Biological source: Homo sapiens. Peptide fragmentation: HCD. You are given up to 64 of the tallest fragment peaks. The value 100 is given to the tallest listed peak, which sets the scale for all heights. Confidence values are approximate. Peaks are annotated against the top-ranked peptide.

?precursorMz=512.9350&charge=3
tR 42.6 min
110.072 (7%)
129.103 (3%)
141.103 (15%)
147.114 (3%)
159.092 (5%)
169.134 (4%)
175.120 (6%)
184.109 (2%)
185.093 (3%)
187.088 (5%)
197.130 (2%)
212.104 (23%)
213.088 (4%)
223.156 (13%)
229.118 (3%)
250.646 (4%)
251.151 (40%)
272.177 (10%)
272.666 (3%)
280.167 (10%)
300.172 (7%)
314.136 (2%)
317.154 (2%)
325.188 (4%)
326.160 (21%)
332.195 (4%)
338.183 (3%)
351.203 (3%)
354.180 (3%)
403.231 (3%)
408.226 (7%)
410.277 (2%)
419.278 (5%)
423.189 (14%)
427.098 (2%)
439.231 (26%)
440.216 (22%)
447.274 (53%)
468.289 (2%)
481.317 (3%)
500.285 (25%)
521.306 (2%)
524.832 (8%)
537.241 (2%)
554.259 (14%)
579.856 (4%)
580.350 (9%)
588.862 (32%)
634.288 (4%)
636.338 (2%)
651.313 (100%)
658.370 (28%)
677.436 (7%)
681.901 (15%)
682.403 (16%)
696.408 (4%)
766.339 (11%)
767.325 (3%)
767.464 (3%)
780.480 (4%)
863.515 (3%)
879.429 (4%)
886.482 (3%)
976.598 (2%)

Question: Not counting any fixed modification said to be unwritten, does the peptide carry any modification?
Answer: No, nothing to report.

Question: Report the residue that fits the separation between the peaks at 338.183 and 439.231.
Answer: The residue matching the gap of 101.048 is threonine (T), residue mass 101.048.

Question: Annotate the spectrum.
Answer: 175.120 (y1 +R), 338.183 (y2 +Y), 439.231 (y3 +T), 554.259 (y4 +D), 651.313 (y5 +P), 326.160 (y5^2+), 766.339 (y6 +D), 879.429 (y7 +L), 440.216 (y7^2+), 251.151 (b2 +HL), 447.274 (b4 +PV), 272.666 (b5^2+ +P), 658.370 (b6 +N), 886.482 (b8 +LD), 634.288 (y5-17), 317.154 (y5-18^2+), 223.156 (a2), 419.278 (a4), 169.134 (internal-PV-28), 184.109 (internal-PN-28), 185.093 (internal-DP-28), 197.130 (internal-PV), 212.104 (internal-PN), 213.088 (internal-DP), 229.118 (internal-LD), 314.136 (internal-PDT), 325.188 (internal-PNL), 408.226 (internal-PVPN), 636.338 (internal-PVPNLD), 110.072 (H immonium)

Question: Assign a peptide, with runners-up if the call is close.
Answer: HLPVPNLDPDTYR (firm)

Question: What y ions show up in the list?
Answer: y1, y2, y3, y4, y5, y6 and y7.

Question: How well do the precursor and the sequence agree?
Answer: The m/z should be 512.9317 in theory, so the error is +6.5 ppm.